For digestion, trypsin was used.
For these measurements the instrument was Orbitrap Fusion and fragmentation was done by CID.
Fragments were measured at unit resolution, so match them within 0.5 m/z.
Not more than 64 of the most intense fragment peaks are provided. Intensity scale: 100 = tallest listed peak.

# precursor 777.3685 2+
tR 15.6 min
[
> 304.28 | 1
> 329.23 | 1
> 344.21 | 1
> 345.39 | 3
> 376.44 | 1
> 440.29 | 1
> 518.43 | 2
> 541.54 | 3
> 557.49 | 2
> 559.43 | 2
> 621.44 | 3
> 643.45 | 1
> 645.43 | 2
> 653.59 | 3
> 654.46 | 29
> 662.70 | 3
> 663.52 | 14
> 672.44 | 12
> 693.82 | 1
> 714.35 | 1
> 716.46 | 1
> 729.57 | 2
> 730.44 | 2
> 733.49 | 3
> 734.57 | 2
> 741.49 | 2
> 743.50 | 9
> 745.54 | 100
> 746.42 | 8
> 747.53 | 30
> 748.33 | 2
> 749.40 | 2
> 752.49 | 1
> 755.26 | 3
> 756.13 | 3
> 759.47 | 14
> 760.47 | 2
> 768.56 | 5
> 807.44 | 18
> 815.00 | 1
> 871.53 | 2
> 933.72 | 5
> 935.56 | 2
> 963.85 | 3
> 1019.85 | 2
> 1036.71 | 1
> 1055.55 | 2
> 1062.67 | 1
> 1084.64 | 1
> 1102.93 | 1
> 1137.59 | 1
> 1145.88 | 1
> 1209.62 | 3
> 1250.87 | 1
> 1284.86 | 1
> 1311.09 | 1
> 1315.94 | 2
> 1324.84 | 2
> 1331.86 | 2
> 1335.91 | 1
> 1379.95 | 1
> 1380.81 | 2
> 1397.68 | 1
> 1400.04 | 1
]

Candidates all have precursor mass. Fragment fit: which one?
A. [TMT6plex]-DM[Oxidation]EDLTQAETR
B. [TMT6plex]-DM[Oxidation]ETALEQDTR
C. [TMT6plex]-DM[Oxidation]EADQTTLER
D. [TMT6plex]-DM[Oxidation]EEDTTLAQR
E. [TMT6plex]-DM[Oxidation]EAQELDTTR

Answer: C, [TMT6plex]-DM[Oxidation]EADQTTLER. In terms of matched b and y ions, the counts are 6 for A, 6 for B, 14 for C, 6 for D and 7 for E.

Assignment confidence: 99%
Ions assigned: 345.39 = b1, 518.43 = y4, 621.44 = b3, 747.53 = y6, 768.56 = p-H2O²⁺, 807.44 = b5, 933.72 = y8, 935.56 = b6, 1209.62 = y10